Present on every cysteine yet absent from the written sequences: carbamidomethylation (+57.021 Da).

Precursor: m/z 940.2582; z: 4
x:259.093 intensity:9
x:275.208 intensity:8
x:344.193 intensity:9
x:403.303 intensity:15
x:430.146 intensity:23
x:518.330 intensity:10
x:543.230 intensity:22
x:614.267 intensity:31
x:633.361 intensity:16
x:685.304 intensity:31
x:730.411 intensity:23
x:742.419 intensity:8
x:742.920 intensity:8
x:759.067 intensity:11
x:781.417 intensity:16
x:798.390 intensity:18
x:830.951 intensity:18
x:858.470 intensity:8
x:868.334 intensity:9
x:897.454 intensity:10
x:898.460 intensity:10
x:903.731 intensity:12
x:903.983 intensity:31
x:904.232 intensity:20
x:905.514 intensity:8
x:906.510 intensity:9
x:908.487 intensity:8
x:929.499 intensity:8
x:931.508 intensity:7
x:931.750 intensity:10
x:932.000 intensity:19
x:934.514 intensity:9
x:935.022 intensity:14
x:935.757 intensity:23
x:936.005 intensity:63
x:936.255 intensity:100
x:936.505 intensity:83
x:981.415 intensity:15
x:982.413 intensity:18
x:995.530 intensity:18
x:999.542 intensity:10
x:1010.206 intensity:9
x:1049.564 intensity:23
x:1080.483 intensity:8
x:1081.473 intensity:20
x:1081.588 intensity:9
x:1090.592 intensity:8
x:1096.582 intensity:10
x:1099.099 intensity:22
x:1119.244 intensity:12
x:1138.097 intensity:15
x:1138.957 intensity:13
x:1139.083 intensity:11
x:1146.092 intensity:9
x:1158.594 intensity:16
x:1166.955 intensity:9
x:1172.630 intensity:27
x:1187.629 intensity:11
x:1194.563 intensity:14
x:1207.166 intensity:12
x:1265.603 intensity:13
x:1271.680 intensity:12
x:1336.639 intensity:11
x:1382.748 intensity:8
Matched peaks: y2 (275.21); b3 (344.19); y3 (403.30); y4 (518.33); y5 (633.36); y6 (730.41); y12++ (742.42); y12++ isotope (742.92); b20+++ (759.07); b13++ (781.42); b14++ (830.95); y7 (858.47); y16++ (934.51); y16++ isotope (935.02); parent-H2O++++ (935.76); parent-NH3++++ (936.01); parent-NH3++++ isotope (936.26); parent-NH3++++ 2nd isotope (936.51); y8 (995.53); b26+++ (1010.21); y18++ (1049.56); y19-NH3++ (1090.59); y19++ (1099.10); b29+++ (1119.24); b20++ (1138.10); y9 (1158.59); y30+++ (1172.63); b21++ (1187.63); y10 (1271.68)
Sequences that fit:
1. NKTKENILEEFSKVTEGLVDVILYHQPDDKKK	confident
Mods: none
Molecular formula: C168H273N43O54
Calculated monoisotopic mass: 3756.9938 Da
Bonds covered: 16 of 31
From protein: Heterogeneous nuclear ribonucleoprotein R (HNRNPR, O43390)
Location: 256-287
Neutral mass: 3757.004 Da
Residues the ladder does not order: N1-K2, K4-K13, T15-E16, G17-D20

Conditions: Species: Homo sapiens. The digesting enzyme was trypsin. The peptide ions were fragmented by HCD.